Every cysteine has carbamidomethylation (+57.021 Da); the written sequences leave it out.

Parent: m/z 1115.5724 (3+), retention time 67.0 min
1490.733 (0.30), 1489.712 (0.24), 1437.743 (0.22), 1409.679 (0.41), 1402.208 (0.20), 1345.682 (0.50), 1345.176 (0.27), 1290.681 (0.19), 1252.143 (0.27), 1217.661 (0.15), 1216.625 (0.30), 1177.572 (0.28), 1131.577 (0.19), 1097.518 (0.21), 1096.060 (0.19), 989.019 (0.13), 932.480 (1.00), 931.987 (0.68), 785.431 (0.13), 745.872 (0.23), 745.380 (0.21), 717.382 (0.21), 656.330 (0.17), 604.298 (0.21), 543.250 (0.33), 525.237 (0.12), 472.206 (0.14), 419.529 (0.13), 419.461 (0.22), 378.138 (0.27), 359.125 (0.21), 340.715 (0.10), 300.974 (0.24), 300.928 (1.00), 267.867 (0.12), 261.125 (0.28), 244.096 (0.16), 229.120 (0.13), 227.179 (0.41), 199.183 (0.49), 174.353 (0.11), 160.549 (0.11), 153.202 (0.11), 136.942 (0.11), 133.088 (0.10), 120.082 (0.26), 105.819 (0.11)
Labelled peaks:
1345.682 y25++ M+1
1409.679 y12
543.250 b6
1216.625 y23++
1345.176 y25++
1252.143 y24++
120.082 immonium F
359.125 b4
1131.577 y21++
1096.060 y20++
656.330 b7
244.096 b3
472.206 b5
525.237 b6-H2O
First choice: DAGDIALWAGIAGGAEQIIIPEKEFDM(+15.99)AEVAK, 0.40

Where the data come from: The protease used was trypsin. Spectra from Q Exactive HF-X, fragmentation method HCD.